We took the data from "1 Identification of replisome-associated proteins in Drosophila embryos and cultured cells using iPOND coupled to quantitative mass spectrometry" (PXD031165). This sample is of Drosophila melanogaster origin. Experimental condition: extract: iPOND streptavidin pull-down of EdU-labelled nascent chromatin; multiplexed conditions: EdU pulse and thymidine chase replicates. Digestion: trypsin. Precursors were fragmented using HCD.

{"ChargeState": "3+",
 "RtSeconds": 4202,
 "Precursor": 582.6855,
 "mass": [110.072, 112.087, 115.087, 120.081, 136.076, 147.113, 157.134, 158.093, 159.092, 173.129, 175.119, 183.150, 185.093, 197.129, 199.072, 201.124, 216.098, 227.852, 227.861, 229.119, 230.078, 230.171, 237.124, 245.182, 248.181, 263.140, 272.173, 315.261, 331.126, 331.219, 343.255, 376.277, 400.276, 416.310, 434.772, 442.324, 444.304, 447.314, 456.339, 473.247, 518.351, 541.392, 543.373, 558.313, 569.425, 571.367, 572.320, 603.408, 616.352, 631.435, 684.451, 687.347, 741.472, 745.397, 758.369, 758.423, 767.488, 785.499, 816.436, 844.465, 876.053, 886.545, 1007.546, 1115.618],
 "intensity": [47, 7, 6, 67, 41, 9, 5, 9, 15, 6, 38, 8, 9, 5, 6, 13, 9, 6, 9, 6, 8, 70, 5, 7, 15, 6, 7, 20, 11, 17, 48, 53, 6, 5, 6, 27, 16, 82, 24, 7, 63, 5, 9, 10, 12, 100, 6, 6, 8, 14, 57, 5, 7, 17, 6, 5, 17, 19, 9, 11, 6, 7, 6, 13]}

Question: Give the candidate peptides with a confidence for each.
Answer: (tmt)-IVELTTNDLAAK(tmt) [very high]

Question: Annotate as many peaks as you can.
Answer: 571.367 = b3, 447.314 = y2, 230.171 = intact tag, 518.351 = y3, 684.451 = b4, 376.277 = y1, 343.255 = b1, 442.324 = b2, 315.261 = a1, 785.499 = b5, 767.488 = b5-H2O, 631.435 = y4, 1115.618 = b8, 201.124 = internal VE-CO, 331.126 = internal TND, 216.098 = internal TN, 543.373 = a3, 230.078 = internal ND, 886.545 = b6, 229.119 = internal VE

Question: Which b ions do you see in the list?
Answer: b1, b2, b3, b4, b5, b6 and b8.

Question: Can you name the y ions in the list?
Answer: y1, y2, y3 and y4.